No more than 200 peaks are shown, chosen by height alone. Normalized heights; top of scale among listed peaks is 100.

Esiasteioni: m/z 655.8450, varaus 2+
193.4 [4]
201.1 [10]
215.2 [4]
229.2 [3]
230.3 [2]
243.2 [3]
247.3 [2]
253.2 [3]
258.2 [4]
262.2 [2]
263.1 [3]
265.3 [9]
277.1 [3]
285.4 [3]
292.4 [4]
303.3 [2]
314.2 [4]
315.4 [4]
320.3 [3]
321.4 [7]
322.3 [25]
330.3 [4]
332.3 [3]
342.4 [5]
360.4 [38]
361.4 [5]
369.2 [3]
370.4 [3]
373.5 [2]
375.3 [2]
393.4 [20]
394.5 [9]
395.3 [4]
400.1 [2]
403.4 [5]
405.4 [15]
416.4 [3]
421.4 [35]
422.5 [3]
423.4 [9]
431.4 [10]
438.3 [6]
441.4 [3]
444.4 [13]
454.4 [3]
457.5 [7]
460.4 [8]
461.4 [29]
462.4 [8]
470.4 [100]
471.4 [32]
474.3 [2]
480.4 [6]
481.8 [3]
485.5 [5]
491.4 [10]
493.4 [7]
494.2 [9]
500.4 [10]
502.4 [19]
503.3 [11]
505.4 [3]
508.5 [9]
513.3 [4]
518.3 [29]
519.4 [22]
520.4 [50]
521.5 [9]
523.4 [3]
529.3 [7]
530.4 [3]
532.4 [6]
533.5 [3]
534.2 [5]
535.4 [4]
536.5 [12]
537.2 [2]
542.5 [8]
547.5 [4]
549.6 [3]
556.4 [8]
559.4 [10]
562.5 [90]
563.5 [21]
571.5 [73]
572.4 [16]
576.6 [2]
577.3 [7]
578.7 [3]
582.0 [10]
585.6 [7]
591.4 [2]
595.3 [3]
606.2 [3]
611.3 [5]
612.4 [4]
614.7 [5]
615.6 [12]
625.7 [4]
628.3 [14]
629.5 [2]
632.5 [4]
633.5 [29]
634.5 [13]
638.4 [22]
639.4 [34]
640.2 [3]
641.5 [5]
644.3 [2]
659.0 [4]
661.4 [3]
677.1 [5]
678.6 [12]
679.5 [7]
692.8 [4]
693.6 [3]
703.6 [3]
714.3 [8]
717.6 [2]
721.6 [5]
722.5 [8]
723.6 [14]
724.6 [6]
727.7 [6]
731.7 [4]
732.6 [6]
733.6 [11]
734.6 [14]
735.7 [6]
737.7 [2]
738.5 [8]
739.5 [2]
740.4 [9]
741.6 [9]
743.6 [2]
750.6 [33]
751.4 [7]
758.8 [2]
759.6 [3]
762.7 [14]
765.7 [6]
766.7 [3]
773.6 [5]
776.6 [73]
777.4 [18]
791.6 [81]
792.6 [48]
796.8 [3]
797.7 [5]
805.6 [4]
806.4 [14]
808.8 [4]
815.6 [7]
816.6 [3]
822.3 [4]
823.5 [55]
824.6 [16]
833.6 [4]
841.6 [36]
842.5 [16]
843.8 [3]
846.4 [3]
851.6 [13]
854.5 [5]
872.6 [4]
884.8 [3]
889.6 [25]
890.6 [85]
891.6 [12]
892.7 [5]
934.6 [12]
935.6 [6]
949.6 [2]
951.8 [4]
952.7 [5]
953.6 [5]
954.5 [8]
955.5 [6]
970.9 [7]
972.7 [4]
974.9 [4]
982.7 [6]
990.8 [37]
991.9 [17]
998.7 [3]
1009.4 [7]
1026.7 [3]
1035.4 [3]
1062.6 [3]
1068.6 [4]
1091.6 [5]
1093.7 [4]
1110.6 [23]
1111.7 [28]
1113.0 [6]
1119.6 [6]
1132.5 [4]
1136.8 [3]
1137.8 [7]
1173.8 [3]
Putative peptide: TVGYVGYTPPTR
Confidence: secure
Formula: C60H91N15O18
Calculated monoisotopic mass: 1309.6667 Da
Matched intensity: 36%
Bonds covered: 8 of 11
Observed mass: 1309.675 Da
Cleavage: one end was not made by the enzyme
Assignments: 470.4: y4+ | 890.6: y8+ | 791.6: y7+ | 571.5: y5+ | 823.5: b8-H2O+ | 520.4: b5+ | 792.6: y7+ isotope | 841.6: b8+ | 421.4: b4+ | 471.4: y4+ isotope | 1110.6: y10+ | 393.4: a4+ | 502.4: b5-H2O+ | 824.6: b8-H2O+ isotope | 842.5: b8+ isotope | 572.4: y5+ isotope | 734.6: y6+ | 891.6: y8+ isotope | 559.4: b6-H2O+ | 740.4: b7+ | 521.5: b5+ isotope | 722.5: b7-H2O+ | 577.3: b6+ | 735.7: y6+ isotope | 403.4: b4-H2O+ | 872.6: y8-H2O+ | 422.5: b4+ isotope | 1136.8: b11+ | 373.5: y3+

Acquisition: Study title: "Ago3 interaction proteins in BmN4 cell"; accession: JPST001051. Source species: Bombyx mori. BmN4 lysate in Co-IP buffer with or without EDTA; anti-Ago3 antibody crosslinked to Protein G Dynabeads; SDS elution; nanoLC-MS/MS on LTQ Orbitrap Velos, positive mode, CID; Sequest HT search against UniProt Bombyx mori. Experimental condition: strain: BmN4; material: cell lysate; extract: anti-Ago3 immunoprecipitate. Digested with trypsin. The measurements used LTQ Orbitrap Velos as the mass spectrometer and CID for fragmentation. Expect fragment mass errors of up to 0.5 m/z.